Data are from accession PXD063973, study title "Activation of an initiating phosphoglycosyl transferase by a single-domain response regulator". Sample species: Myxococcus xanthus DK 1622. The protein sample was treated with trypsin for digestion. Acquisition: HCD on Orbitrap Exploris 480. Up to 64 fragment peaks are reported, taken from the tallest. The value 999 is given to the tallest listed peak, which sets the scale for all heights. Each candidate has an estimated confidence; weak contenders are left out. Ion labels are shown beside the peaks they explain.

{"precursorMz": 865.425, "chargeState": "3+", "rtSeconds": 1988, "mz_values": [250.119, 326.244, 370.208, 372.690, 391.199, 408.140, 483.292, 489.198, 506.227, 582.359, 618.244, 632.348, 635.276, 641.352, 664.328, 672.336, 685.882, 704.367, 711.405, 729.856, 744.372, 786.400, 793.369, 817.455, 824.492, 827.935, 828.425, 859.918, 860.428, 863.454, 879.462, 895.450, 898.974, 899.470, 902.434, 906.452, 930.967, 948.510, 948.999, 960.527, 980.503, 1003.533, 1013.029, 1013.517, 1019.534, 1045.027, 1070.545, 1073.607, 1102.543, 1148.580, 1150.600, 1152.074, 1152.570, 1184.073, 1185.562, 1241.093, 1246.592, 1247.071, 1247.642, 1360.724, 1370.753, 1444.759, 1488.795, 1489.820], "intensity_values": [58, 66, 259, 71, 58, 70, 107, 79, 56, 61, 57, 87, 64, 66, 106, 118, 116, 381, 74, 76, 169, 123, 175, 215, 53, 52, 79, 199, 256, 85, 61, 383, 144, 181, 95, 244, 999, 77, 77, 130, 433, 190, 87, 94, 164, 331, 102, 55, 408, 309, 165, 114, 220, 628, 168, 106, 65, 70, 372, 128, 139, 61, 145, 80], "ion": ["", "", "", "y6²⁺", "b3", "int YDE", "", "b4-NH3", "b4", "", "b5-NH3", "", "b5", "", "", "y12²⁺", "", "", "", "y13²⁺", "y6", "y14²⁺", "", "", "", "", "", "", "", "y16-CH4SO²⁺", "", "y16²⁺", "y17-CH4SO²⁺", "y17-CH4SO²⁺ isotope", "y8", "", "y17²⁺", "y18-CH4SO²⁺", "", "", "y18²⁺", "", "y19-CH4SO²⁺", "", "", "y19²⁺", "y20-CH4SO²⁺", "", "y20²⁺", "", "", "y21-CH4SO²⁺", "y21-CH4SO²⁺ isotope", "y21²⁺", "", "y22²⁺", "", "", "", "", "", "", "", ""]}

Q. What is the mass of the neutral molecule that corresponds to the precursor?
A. Result 2593.253 Da; calc: (m/z − 1.00728) × 3.

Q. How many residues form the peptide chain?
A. Length: 23 residues.

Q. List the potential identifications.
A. LNYDEVAAFLDRGEVSAPM[+15.9949]EPVR
Confidence: 99%

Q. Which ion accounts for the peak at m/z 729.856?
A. The signal at m/z 729.856 corresponds to y13²⁺, namely the last 13 residues (DRGEVSAPMEPVR), charge 2+.

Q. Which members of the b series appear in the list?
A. b3, b4 and b5.

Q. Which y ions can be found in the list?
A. y6, y8, y12, y13, y14, y16, y17, y18, y19, y20, y21 and y22.

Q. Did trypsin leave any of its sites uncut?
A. Number missed: 1, directly after R12.